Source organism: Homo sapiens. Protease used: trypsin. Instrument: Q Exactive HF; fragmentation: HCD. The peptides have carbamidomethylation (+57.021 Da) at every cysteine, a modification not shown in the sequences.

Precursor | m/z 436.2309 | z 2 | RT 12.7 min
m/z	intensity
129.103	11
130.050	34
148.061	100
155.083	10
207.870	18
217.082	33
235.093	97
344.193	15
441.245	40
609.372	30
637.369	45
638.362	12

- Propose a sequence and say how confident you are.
  KASGPPVSE 99%

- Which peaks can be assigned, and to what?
  130.05 is y1-18 | 148.06 is y1 | 155.08 is internal GP | 217.08 is y2-18 | 235.09 is y2 | 344.19 is b4 | 441.25 is b5 | 609.37 is a7 | 637.37 is b7

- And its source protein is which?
  Histone H1.4 (H1-4, P10412), residues 34 to 42; the same sequence is also encoded elsewhere (other genes: 2).